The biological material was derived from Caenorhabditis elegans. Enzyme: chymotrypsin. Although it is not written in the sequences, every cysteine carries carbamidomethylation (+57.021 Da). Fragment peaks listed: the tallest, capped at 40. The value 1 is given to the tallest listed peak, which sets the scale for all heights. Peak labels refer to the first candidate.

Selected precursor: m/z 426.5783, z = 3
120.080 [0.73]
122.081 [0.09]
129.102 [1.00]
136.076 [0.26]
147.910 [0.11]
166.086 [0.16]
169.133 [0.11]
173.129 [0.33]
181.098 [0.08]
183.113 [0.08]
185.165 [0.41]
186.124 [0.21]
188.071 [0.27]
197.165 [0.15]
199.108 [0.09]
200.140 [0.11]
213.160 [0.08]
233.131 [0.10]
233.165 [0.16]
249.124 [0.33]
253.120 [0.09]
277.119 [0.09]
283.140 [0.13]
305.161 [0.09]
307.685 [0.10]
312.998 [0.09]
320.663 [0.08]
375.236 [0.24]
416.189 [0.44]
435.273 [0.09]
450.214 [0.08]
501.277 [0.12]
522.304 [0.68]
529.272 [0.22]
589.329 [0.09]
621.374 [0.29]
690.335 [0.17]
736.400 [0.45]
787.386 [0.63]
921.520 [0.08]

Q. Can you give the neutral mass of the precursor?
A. By the relation M = (m/z − 1.00728) × 3, M is 1276.713 Da.

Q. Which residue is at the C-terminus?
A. The residue is phenylalanine (F).

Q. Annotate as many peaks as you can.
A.
y1 +F 166.086
y3 +IR 435.273
y4 +S 522.304
y5 +V 621.374
y6 +D 736.400
y8 +GK 921.520
y2-NH3 305.161
b4-NH3 2+ 199.108
imm F 120.080

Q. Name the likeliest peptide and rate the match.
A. KIDGKDVSIRF
Reliability: 99%

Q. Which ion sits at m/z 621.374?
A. Assignment for m/z 621.374: y5, i.e. the last 5 residues (VSIRF), charge 1+.